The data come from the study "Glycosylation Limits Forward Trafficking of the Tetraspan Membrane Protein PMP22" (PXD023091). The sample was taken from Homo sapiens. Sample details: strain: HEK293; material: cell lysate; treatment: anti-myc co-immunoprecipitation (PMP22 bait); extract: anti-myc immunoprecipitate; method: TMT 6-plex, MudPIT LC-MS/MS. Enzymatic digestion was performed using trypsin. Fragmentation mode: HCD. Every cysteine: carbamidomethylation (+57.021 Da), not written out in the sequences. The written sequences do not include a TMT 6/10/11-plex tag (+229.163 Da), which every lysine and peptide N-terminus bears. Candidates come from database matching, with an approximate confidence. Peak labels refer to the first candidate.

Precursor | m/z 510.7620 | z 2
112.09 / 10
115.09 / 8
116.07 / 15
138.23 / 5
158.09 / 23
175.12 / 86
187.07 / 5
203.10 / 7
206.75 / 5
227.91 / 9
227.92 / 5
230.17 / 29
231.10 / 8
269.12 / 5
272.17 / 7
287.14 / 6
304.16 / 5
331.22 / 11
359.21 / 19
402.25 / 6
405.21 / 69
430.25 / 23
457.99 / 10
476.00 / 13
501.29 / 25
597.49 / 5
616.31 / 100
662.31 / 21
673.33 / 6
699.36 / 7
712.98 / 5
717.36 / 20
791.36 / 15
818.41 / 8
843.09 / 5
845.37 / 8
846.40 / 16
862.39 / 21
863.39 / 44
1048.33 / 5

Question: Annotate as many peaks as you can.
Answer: R-NH3 immonium = 112.09 | y1-NH3 = 158.09 | y1 = 175.12 | internal-AD = 187.07 | internal-TE-CO = 203.10 | whole tag = 230.17 | internal-TE = 231.10 | y2-NH3 = 287.14 | y2 = 304.16 | a1 = 331.22 | b1 = 359.21 | a2 = 402.25 | y3 = 405.21 | b2 = 430.25 | b3 = 501.29 | b4 = 616.31 | y6 = 662.31 | b5-H2O = 699.36 | b5 = 717.36 | a6 = 818.41 | b6 = 846.40

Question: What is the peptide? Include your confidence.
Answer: EAADTER
How sure: 0.99